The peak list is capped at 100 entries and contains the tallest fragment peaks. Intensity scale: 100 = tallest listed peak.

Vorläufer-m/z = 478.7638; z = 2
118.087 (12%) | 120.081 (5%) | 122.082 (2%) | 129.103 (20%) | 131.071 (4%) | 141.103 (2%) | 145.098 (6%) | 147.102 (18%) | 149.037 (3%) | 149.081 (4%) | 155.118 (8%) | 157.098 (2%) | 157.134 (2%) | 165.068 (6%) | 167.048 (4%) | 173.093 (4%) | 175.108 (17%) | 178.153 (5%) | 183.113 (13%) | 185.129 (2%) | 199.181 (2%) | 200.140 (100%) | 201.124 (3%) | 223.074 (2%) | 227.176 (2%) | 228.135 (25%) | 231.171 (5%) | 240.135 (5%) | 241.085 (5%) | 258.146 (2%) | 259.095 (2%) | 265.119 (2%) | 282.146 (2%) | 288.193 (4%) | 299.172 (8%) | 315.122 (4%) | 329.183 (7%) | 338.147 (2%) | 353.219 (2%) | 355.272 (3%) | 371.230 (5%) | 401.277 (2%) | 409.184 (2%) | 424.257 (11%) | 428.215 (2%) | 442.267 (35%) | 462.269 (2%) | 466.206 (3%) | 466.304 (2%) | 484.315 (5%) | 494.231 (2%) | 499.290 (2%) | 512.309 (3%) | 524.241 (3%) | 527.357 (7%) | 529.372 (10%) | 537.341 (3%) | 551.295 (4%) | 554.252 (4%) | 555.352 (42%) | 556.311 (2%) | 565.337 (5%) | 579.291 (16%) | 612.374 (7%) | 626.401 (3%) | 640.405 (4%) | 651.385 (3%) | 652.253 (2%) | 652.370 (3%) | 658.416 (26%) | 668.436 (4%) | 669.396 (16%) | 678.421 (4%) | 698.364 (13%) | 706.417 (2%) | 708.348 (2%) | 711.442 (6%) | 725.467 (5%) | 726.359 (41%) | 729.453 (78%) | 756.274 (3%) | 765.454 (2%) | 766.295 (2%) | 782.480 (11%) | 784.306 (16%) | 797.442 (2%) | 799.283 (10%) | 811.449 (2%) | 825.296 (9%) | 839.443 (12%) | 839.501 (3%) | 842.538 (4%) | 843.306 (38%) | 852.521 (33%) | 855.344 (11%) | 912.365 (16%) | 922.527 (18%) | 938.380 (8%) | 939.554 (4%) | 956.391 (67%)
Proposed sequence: AEHAGLFLV
Certainty: fairly confident, 90%
Mods: none
Formula: C45H69N11O12
Precursor error: +0.3 ppm
Protein: Short/branched chain specific acyl-CoA dehydrogenase, mitochondrial (ACADSB, P45954)
Location: 211-219
Protein's organism: Homo sapiens
Explained peaks:
118.087: y_1
231.171: y_2
338.147: b_3
409.184: b_4
466.206: b_5
579.291: b_6
726.359: b_7
839.443: b_8
708.348: b_7-H2O
173.093: a_2
551.295: a_6
698.364: a_7
811.449: a_8
120.081: F immonium
Probable second peptide in the scan: NLAEKLIGV [z=2] - y_2 175.108, b_2 228.135, y_3 288.193, b_3 299.172, y_4 401.277, b_4 428.215, y_5 529.372, b_5 556.311, y_6 658.416, b_6 669.396, y_7 729.453, b_7 782.480, b_8 839.501, y_8 842.538

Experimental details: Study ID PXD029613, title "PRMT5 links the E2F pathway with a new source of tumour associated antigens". The sample was prepared from Homo sapiens. Sample conditions: strain: HCT116; material: colon cancer cells. The peptides were not produced by a protease digestion step. Tandem mass spectra were obtained on Orbitrap Fusion Lumos.